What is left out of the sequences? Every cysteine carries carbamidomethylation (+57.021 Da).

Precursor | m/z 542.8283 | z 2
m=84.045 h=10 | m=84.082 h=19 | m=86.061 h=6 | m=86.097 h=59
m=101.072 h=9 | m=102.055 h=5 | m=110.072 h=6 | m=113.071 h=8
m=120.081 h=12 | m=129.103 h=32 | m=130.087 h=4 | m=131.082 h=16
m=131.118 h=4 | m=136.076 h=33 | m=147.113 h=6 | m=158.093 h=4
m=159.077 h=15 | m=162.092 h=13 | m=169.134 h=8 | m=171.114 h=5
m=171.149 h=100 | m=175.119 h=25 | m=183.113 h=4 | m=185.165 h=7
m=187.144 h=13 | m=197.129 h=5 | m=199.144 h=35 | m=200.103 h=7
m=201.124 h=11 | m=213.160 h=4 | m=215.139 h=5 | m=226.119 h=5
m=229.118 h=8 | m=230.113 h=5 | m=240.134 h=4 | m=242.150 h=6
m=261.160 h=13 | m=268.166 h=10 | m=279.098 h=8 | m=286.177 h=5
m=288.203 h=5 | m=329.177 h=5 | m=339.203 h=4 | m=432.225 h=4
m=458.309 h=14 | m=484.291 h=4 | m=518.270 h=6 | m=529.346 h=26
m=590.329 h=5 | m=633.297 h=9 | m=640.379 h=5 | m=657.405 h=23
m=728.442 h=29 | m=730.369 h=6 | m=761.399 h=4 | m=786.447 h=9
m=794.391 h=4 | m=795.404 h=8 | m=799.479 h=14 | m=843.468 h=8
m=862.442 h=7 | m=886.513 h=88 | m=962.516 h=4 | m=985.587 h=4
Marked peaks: {"175.119": "y1", "288.203": "y2", "458.309": "y4", "529.346": "y5", "657.405": "y6", "728.442": "y7", "799.479": "y8", "886.513": "y9", "985.587": "y10", "199.144": "b2", "286.177": "b3", "158.093": "y1-NH3", "640.379": "y6-NH3", "484.291": "y10-H2O++", "268.166": "b3-H2O", "339.203": "b4-H2O", "171.149": "a2", "131.082": "internal SA-CO", "159.077": "internal SA", "171.114": "internal GL", "200.103": "internal AQ", "230.113": "internal SAA", "242.150": "internal AGL", "84.045": "immonium Q-NH3", "86.097": "immonium L/I", "101.072": "immonium Q"}
Hits: {"VVSAAQAGLLR": "99%"}
Monoisotopic mass: 1083.6400 Da | Intensity explained: 62% | Protein match: Secretory carrier-associated membrane protein 2 (SCAMP2, O15127) | Species: Homo sapiens | Precursor neutral mass: 1083.642 Da | Order not fixed by the main ion series: G8-L9

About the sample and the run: The specimen is from Homo sapiens. The sample: material: colon mucosa biopsy (sigmoid); clinical group: ulcerative colitis (non-inflamed tissue); method: nanoLC C18, Q Exactive Plus, positive DDA, label-free. Fragmentation was carried out by HCD.